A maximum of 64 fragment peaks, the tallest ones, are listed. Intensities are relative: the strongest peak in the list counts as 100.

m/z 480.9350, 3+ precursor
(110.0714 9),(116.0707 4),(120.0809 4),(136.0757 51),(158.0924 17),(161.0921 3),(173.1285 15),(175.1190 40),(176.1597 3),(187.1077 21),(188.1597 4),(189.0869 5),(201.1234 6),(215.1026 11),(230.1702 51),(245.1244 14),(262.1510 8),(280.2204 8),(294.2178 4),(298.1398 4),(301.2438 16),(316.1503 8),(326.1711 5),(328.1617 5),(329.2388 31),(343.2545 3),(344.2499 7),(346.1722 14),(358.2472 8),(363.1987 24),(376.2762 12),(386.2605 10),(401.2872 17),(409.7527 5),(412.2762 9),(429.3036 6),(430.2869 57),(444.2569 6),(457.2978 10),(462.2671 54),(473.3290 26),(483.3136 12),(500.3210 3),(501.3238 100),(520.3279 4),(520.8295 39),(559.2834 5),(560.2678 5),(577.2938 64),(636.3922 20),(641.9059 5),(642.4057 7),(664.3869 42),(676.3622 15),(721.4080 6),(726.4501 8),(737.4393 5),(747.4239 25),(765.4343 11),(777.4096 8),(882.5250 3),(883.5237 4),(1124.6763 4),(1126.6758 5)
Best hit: (tmt)-VTAYTVDVTSR
Certainty: 0.99
Elemental formula: C60[13C]4H106N15[15N]O21
Monoisotopic mass: 1439.7823 Da
Precursor mass error: +0.6 ppm
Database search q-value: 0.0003
Neutral mass: 1439.783 Da
Order not fixed by the main ion series: none
Assignments: 175.1190 is y1 +R, 262.1510 is y2 +S, 363.1987 is y3 +T, 462.2671 is y4 +V, 577.2938 is y5 +D, 676.3622 is y6 +V, 777.4096 is y7 +T, 329.2388 is b1 +(tmt)-V, 430.2869 is b2 +T, 501.3238 is b3 +A, 664.3869 is b4 +Y, 765.4343 is b5 +T, 158.0924 is y1-17, 245.1244 is y2-17, 346.1722 is y3-17, 444.2569 is y4-18, 559.2834 is y5-18, 560.2678 is y5-17, 412.2762 is b2-18, 483.3136 is b3-18, 747.4239 is b5-18, 301.2438 is a1, 473.3290 is a3, 636.3922 is a4, 737.4393 is a5, 161.0921 is int TS-28, 173.1285 is int TV-28, 187.1077 is int VD-28, 189.0869 is int TS, 201.1234 is int TV, 215.1026 is int VD, 298.1398 is int TVD-18, 316.1503 is int TVD, 136.0757 is immonium Y, 230.1702 is intact tag

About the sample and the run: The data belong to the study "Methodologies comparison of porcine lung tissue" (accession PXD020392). Species: Sus scrofa domesticus. Recorded for this sample: material: lung tissue; tmt mix: control and hydrogen sulfide inhalation lung samples; fraction: fraction 4. The digest was prepared with trypsin. Tandem mass spectra were obtained on Orbitrap Fusion Lumos by means of HCD fragmentation.